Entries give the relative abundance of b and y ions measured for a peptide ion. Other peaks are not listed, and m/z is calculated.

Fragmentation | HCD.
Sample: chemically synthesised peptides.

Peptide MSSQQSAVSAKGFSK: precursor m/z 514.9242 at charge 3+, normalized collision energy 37
m/z: 147.113 | I: 20 <y1>
m/z: 219.080 | I: 24 <b2>
m/z: 234.145 | I: 25 <y2>
m/z: 283.668 | I: 2 <y5^2>
m/z: 362.703 | I: 12 <y7^2>
m/z: 381.213 | I: 9 <y3>
m/z: 412.237 | I: 7 <y8^2>
m/z: 434.170 | I: 3 <b4>
m/z: 438.235 | I: 53 <y4>
m/z: 447.756 | I: 7 <y9^2>
m/z: 491.272 | I: 27 <y10^2>
m/z: 555.301 | I: 6 <y11^2>
m/z: 562.229 | I: 3 <b5>
m/z: 566.330 | I: 31 <y5>
m/z: 637.367 | I: 28 <y6>
m/z: 662.846 | I: 7 <y13^2>
m/z: 724.399 | I: 100 <y7>
m/z: 823.467 | I: 47 <y8>
m/z: 894.504 | I: 34 <y9>
m/z: 981.536 | I: 58 <y10>
m/z: 1109.595 | I: 20 <y11>

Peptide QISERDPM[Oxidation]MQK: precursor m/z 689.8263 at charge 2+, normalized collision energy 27
m/z: 147.113 | I: 14 <y1>
m/z: 242.150 | I: 5 <b2>
m/z: 275.171 | I: 7 <y2>
m/z: 406.212 | I: 6 <y3>
m/z: 569.255 | I: 5 <y9^2>
m/z: 614.326 | I: 6 <b5>
m/z: 616.774 | I: 5 <b10^2>
m/z: 625.797 | I: 6 <y10^2>
m/z: 650.300 | I: 87 <y5>
m/z: 729.353 | I: 100 <b6>
m/z: 1104.481 | I: 13 <b9>
m/z: 1137.503 | I: 11 <y9>
m/z: 1232.540 | I: 8 <b10>

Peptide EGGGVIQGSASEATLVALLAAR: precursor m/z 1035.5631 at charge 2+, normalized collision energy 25
m/z: 175.119 | I: 8 <y1>
m/z: 246.156 | I: 10 <y2>
m/z: 317.193 | I: 22 <y3>
m/z: 400.183 | I: 3 <b5>
m/z: 430.277 | I: 21 <y4>
m/z: 543.361 | I: 14 <y5>
m/z: 614.398 | I: 31 <y6>
m/z: 641.325 | I: 57 <b7>
m/z: 698.347 | I: 14 <b8>
m/z: 713.467 | I: 16 <y7>
m/z: 785.379 | I: 10 <b9>
m/z: 826.551 | I: 9 <y8>
m/z: 856.416 | I: 13 <b10>
m/z: 927.599 | I: 13 <y9>
m/z: 998.636 | I: 21 <y10>
m/z: 1072.491 | I: 6 <b12>
m/z: 1127.678 | I: 12 <y11>
m/z: 1143.528 | I: 4 <b13>
m/z: 1214.710 | I: 32 <y12>
m/z: 1244.575 | I: 4 <b14>
m/z: 1285.747 | I: 26 <y13>
m/z: 1357.659 | I: 4 <b15>
m/z: 1372.779 | I: 19 <y14>
m/z: 1429.801 | I: 100 <y15>
m/z: 1456.728 | I: 6 <b16>
m/z: 1527.765 | I: 4 <b17>

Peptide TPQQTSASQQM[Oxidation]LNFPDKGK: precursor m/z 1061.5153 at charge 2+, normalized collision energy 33
m/z: 199.108 | I: 20 <b2>
m/z: 204.134 | I: 16 <y2>
m/z: 327.166 | I: 7 <b3>
m/z: 332.229 | I: 40 <y3>
m/z: 447.256 | I: 6 <y4>
m/z: 455.225 | I: 30 <b4>
m/z: 544.309 | I: 100 <y5>
m/z: 556.273 | I: 16 <b5>
m/z: 691.377 | I: 38 <y6>
m/z: 714.342 | I: 8 <b7>
m/z: 801.374 | I: 6 <b8>
m/z: 805.420 | I: 29 <y7>
m/z: 918.504 | I: 20 <y8>
m/z: 962.465 | I: 7 <y17^2>
m/z: 1010.991 | I: 21 <y18^2>
m/z: 1065.540 | I: 7 <y9>
m/z: 1193.598 | I: 7 <y10>
m/z: 1321.657 | I: 7 <y11>
m/z: 1408.689 | I: 9 <y12>
m/z: 1479.726 | I: 7 <y13>
m/z: 1566.758 | I: 15 <y14>

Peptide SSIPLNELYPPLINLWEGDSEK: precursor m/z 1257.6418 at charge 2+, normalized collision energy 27
m/z: 363.187 | I: 2 <y3>
m/z: 535.236 | I: 3 <y5>
m/z: 664.278 | I: 2 <y6>
m/z: 741.378 | I: 6 <b7>
m/z: 749.383 | I: 5 <y13^2>
m/z: 850.358 | I: 4 <y7>
m/z: 854.462 | I: 5 <b8>
m/z: 1017.525 | I: 7 <b9>
m/z: 1077.485 | I: 6 <y9>
m/z: 1114.068 | I: 10 <y19^2>
m/z: 1114.578 | I: 18 <b10>
m/z: 1190.569 | I: 4 <y10>
m/z: 1400.706 | I: 5 <y12>
m/z: 1497.758 | I: 100 <y13>
m/z: 1660.822 | I: 14 <y14>
m/z: 1773.906 | I: 3 <y15>

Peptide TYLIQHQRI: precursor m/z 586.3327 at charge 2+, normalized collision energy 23
m/z: 265.118 | I: 68 <b2>
m/z: 288.203 | I: 13 <y2>
m/z: 378.202 | I: 65 <b3>
m/z: 397.735 | I: 16 <y6^2>
m/z: 416.262 | I: 29 <y3>
m/z: 454.277 | I: 100 <y7^2>
m/z: 491.286 | I: 24 <b4>
m/z: 520.785 | I: 44 <b8^2>
m/z: 535.809 | I: 19 <y8^2>
m/z: 553.320 | I: 61 <y4>
m/z: 681.379 | I: 87 <y5>
m/z: 756.404 | I: 17 <b6>
m/z: 794.463 | I: 69 <y6>
m/z: 884.462 | I: 9 <b7>
m/z: 907.547 | I: 63 <y7>

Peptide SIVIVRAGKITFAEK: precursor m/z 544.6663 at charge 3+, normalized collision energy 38
m/z: 147.113 | I: 67 <y1>
m/z: 201.123 | I: 73 <b2>
m/z: 276.155 | I: 22 <y2>
m/z: 300.192 | I: 9 <b3>
m/z: 347.193 | I: 28 <y3>
m/z: 413.276 | I: 3 <b4>
m/z: 494.261 | I: 19 <y4>
m/z: 512.344 | I: 4 <b5>
m/z: 560.827 | I: 4 <y10^2>
m/z: 595.309 | I: 18 <y5>
m/z: 610.362 | I: 21 <y11^2>
m/z: 666.904 | I: 55 <y12^2>
m/z: 708.393 | I: 8 <y6>
m/z: 716.438 | I: 100 <y13^2>
m/z: 964.546 | I: 4 <y9>

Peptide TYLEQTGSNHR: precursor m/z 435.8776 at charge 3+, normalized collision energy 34
m/z: 175.119 | I: 33 <y1>
m/z: 257.130 | I: 5 <y4^2>
m/z: 265.118 | I: 41 <b2>
m/z: 285.641 | I: 10 <y5^2>
m/z: 312.178 | I: 19 <y2>
m/z: 336.165 | I: 15 <y6^2>
m/z: 378.202 | I: 6 <b3>
m/z: 400.194 | I: 15 <y7^2>
m/z: 426.221 | I: 18 <y3>
m/z: 464.715 | I: 16 <y8^2>
m/z: 507.245 | I: 4 <b4>
m/z: 513.253 | I: 25 <y4>
m/z: 521.257 | I: 20 <y9^2>
m/z: 570.274 | I: 84 <y5>
m/z: 671.322 | I: 100 <y6>
m/z: 799.381 | I: 57 <y7>
m/z: 928.423 | I: 29 <y8>

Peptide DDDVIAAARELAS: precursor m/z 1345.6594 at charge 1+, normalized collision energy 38
m/z: 177.087 | I: 1 <y2>
m/z: 231.061 | I: 15 <b2>
m/z: 346.088 | I: 100 <b3>
m/z: 445.157 | I: 58 <b4>
m/z: 558.241 | I: 15 <b5>
m/z: 575.315 | I: 5 <y5>
m/z: 629.278 | I: 13 <b6>
m/z: 646.352 | I: 5 <y6>
m/z: 700.315 | I: 6 <b7>
m/z: 717.389 | I: 5 <y7>
m/z: 771.352 | I: 2 <b8>
m/z: 788.426 | I: 5 <y8>
m/z: 901.510 | I: 5 <y9>
m/z: 927.453 | I: 9 <b9>
m/z: 1000.579 | I: 39 <y10>
m/z: 1056.496 | I: 4 <b10>
m/z: 1115.605 | I: 24 <y11>
m/z: 1169.580 | I: 3 <b11>
m/z: 1230.632 | I: 13 <y12>
m/z: 1240.617 | I: 4 <b12>